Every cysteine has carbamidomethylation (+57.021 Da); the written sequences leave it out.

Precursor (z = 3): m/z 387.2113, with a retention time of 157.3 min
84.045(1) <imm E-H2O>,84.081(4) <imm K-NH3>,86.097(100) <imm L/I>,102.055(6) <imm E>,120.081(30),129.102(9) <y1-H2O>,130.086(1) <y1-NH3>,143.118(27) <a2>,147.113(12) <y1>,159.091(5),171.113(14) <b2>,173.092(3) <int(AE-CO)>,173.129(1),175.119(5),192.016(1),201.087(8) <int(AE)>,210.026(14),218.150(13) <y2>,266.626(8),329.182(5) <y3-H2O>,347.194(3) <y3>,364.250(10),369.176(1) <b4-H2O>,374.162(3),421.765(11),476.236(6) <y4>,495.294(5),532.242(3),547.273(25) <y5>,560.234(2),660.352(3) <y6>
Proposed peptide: GLESLLAEEAK
Conf.: 99%
Modifications: none | Cleavages seen: 7 of 10 | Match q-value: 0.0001 | Protein match: Ribosomal RNA large subunit methyltransferase K/L (rlmL, Q88L39) | Location: 14-24 | Protein's organism: Pseudomonas putida | Neutral mass: 1158.612 Da

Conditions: The sample comes from Pseudomonas putida KT2440. The proteins underwent trypsin digestion. The measurements were made on LTQ Orbitrap XL.